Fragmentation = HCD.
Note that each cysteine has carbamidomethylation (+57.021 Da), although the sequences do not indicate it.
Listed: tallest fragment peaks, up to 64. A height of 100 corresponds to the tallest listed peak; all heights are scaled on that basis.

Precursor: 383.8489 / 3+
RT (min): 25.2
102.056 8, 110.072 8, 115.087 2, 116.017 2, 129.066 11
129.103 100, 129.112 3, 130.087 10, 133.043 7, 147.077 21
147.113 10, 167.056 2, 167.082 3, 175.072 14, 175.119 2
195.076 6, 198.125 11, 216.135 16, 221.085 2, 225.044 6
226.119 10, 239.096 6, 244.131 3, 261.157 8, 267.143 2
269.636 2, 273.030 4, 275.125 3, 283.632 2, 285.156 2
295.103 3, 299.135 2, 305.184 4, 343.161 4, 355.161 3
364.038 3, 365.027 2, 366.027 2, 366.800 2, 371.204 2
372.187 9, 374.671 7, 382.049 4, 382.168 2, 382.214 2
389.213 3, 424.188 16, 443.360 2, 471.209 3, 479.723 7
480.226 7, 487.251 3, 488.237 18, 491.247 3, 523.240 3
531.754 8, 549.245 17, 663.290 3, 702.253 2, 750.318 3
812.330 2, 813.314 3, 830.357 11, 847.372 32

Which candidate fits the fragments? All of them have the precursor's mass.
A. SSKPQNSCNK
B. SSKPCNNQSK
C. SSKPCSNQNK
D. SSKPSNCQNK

Choose D, SSKPSNCQNK.

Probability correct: 99%
Interpreted peaks:
mz,ion
129.103,y1-H2O
130.087,y1-NH3
133.043,Imm-C(cam)
147.077,a2
147.113,y1
175.072,b2
198.125,internal-SK-H2O
216.135,internal-SK
244.131,b5²⁺
261.157,y2
275.125,y4²⁺
285.156,b3-H2O
299.135,internal-PSN
371.204,y3-H2O
372.187,y3-NH3
382.214,b4-H2O
389.213,y3
424.188,y7²⁺
479.723,y8-NH3²⁺
480.226,y8-NH3²⁺ iso1
487.251,b5
488.237,y8²⁺
523.240,y9-NH3²⁺
531.754,y9²⁺
549.245,y4
663.290,y5
750.318,y6
830.357,y7-NH3
847.372,y7